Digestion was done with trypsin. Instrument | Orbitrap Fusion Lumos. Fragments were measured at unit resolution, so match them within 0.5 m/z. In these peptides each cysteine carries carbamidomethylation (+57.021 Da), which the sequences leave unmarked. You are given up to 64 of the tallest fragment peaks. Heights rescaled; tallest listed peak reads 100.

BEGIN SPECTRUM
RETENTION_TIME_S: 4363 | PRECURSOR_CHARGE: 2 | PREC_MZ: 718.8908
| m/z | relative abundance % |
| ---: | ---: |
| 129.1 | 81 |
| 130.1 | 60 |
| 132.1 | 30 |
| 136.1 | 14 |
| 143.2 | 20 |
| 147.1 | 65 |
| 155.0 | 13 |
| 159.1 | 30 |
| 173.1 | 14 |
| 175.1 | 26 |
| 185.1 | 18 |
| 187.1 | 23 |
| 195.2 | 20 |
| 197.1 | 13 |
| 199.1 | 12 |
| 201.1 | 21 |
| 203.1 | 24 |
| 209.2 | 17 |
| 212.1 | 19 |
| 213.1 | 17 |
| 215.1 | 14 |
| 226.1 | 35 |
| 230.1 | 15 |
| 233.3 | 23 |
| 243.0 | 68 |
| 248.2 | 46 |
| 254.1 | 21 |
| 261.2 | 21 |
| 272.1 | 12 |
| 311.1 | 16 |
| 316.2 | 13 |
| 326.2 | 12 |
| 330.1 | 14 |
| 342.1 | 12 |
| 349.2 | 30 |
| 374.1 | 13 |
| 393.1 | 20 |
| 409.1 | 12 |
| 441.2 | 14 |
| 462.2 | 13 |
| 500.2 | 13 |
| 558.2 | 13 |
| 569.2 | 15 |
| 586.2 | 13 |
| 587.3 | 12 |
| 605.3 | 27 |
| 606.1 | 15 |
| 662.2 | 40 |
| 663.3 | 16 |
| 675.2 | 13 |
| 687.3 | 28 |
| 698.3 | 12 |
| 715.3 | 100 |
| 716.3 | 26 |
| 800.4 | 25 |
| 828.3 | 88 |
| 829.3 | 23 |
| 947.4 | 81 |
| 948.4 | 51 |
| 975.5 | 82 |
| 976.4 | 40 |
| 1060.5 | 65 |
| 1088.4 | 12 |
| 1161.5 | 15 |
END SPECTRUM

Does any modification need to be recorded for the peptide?
The answer is no.

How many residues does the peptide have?
The peptide is 12 residues long.

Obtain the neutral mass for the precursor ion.
Evaluating 2 × (m/z − 1.00728) gives 1435.767 Da.

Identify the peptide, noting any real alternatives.
SVNREELFITTK [secure]

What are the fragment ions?
715.3,b6+
828.3,b7+
975.5,b8+
129.1,y1-H2O+
147.1,y1+
248.2,y2+
976.4,b8+ iso1
159.1,a2+
349.2,y3+
687.3,a6+
716.3,b6+ iso1
800.4,a7+
187.1,b2+
829.3,b7+ iso1
230.1,y2-H2O+
569.2,b5-NH3+
586.2,b5+
558.2,a5+
462.2,y4+
698.3,b6-NH3+
1088.4,b9+

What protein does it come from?
Methylglyoxal reductase DkgA (dkgA, Q8XBT6), residues 65 to 76.

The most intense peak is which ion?
m/z: 715.3 | Ion: b6+ | Description: the first 6 residues (SVNREE), charge 1+

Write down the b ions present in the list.
b2, b5, b6, b7, b8 and b9.

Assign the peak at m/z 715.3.
The peak at m/z 715.3 comes from b6+, that is, the first 6 residues (SVNREE), charge 1+.